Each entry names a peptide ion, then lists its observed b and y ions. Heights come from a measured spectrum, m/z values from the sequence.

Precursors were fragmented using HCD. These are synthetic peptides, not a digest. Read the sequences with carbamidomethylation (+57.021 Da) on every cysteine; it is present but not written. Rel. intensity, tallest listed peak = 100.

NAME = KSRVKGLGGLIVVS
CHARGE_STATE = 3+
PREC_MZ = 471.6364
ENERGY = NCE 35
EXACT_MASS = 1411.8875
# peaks
106.050 <20.7> y1, 205.118 <17.0> y2
372.235 <1.8> b3, 385.256 <1.4> b7(2+)
413.767 <1.6> b8(2+), 442.277 <5.1> b9(2+)
471.304 <2.1> b4, 498.819 <76.6> b10(2+)
555.361 <100.0> b11(2+), 599.399 <3.9> b5
604.896 <52.7> b12(2+), 654.430 <3.3> b13(2+)
656.420 <1.3> b6, 769.504 <4.7> b7
826.526 <2.2> b8, 883.547 <3.2> b9
996.631 <8.2> b10, 1109.715 <2.9> b11
1208.784 <0.7> b12

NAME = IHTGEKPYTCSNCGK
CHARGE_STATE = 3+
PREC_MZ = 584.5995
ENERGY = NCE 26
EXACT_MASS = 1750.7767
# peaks
147.113 <1.4> y1, 204.134 <2.3> y2
251.150 <44.9> b2, 352.198 <6.2> b3
364.165 <1.8> y3, 382.208 <1.3> b7(2+)
463.740 <1.6> b8(2+), 514.264 <1.8> b9(2+)
543.721 <8.9> y9(2+), 565.240 <2.5> y5
594.279 <1.8> b10(2+), 607.768 <4.4> y10(2+)
666.357 <1.9> b6, 672.290 <2.9> y11(2+)
700.800 <13.8> y12(2+), 725.271 <5.7> y6
751.324 <100.0> y13(2+), 819.854 <3.4> y14(2+)
826.318 <6.6> y7, 989.382 <1.3> y8
1086.434 <18.2> y9

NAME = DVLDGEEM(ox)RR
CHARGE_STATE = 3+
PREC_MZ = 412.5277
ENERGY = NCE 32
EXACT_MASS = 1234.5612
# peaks
166.114 <2.9> y2(2+), 175.119 <54.2> y1
215.103 <42.3> b2, 239.631 <10.4> y3(2+)
304.153 <7.1> y4(2+), 397.185 <97.9> y6(2+)
454.698 <45.6> y7(2+), 478.255 <5.5> y3
511.240 <100.0> y8(2+)

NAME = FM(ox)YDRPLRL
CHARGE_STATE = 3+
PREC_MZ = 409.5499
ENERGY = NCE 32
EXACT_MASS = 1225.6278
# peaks
132.102 <2.7> y1, 249.674 <2.9> y4(2+)
288.203 <4.3> y2, 295.111 <4.8> b2
327.724 <50.1> y5(2+), 385.238 <21.1> y6(2+)
401.287 <3.7> y3, 466.769 <100.0> y7(2+)
498.340 <39.0> y4, 540.287 <41.0> y8(2+)

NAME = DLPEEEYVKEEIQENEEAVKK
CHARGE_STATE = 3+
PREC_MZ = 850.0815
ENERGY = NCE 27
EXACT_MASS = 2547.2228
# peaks
147.113 <11.3> y1, 229.118 <31.6> b2
275.208 <17.0> y2, 326.171 <3.4> b3
374.276 <2.7> y3, 445.313 <5.3> y4
473.746 <1.9> y8(2+), 537.775 <6.5> y9(2+)
574.356 <6.3> y5, 594.317 <7.2> y10(2+)
703.398 <5.9> y6, 723.360 <2.5> y12(2+)
787.407 <15.6> y13(2+), 817.441 <12.4> y7
836.941 <11.8> y14(2+), 876.362 <3.7> b7
918.473 <16.0> y15(2+), 946.484 <20.1> y8
982.994 <22.1> y16(2+), 1047.516 <30.5> y17(2+)
1074.543 <16.1> y9, 1087.984 <3.5> b18(2+)
1103.526 <5.5> b9, 1112.037 <22.8> y18(2+)
1160.563 <100.0> y19(2+), 1187.627 <4.2> y10
1316.669 <3.5> y11

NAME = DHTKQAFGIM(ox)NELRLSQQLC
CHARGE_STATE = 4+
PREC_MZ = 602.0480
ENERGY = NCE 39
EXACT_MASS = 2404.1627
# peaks
179.048 <100.0> y1, 253.093 <30.5> b2
292.133 <13.8> y2, 341.169 <0.7> b6(2+)
354.141 <9.0> b3, 443.214 <1.8> b8(2+)
482.236 <2.6> b4, 499.756 <4.0> b9(2+)
553.275 <1.9> b14(3+), 573.274 <1.3> b10(2+)
619.981 <1.4> b16(3+), 630.296 <1.9> b11(2+)
681.331 <4.2> b6, 828.400 <2.5> b7
829.409 <2.5> b14(2+), 885.421 <5.5> b8
929.467 <1.5> b16(2+), 993.497 <1.8> b17(2+)
998.505 <2.2> b9, 1026.522 <1.2> y17(2+)

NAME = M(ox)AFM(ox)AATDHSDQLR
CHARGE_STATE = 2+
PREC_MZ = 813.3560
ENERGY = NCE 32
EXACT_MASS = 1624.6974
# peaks
175.119 <30.8> y1, 219.080 <60.8> b2
366.148 <69.8> b3, 416.262 <43.8> y3
557.268 <16.8> y10(2+), 618.321 <34.0> y5
630.786 <16.7> y11(2+), 704.320 <31.4> y12(2+)
739.838 <11.2> y13(2+), 755.379 <91.2> y6
870.406 <40.0> y7, 971.454 <81.9> y8
1042.491 <71.6> y9, 1113.528 <100.0> y10
1260.564 <25.9> y11

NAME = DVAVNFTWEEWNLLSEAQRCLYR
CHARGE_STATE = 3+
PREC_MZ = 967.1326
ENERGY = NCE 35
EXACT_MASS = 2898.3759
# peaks
175.119 <14.0> y1, 215.103 <84.5> b2
286.140 <100.0> b3, 338.182 <2.4> y2
385.208 <11.8> b4, 451.266 <2.0> y3
483.751 <2.1> y7(2+), 499.251 <2.4> b5
548.272 <1.4> y8(2+), 591.788 <3.0> y9(2+)
611.297 <3.4> y4, 646.320 <4.2> b6
648.330 <3.2> y10(2+), 704.872 <3.6> y11(2+)
747.367 <0.4> b7, 761.893 <5.8> y12(2+)
767.398 <0.8> y5, 854.933 <16.5> y13(2+)
919.454 <15.8> y14(2+), 966.494 <2.6> y7
983.976 <23.4> y15(2+), 1077.015 <36.1> y16(2+)
1127.539 <41.2> y17(2+), 1201.073 <22.2> y18(2+)
1258.095 <42.3> y19(2+), 1307.629 <7.8> y20(2+)
1343.148 <6.1> y21(2+)

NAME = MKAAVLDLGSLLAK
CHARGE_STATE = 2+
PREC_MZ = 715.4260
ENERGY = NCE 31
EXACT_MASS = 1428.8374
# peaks
147.113 <12.5> y1, 218.150 <19.1> y2
260.143 <48.6> b2, 331.180 <35.1> b3
331.234 <12.1> y3, 402.217 <20.9> b4
444.318 <5.4> y4, 493.771 <0.6> b10(2+)
501.285 <28.0> b5, 531.350 <7.0> y5
550.313 <0.9> b11(2+), 588.372 <22.6> y6
614.369 <12.1> b6, 642.373 <0.9> b13(2+)
649.906 <33.0> y13(2+), 701.456 <30.4> y7
729.396 <7.6> b7, 816.483 <42.1> y8
842.480 <4.5> b8, 899.502 <1.2> b9
929.567 <82.4> y9, 986.534 <4.6> b10
1028.635 <43.9> y10, 1099.672 <47.8> y11
1170.709 <100.0> y12, 1212.702 <4.7> b12
1283.739 <2.8> b13, 1298.804 <3.4> y13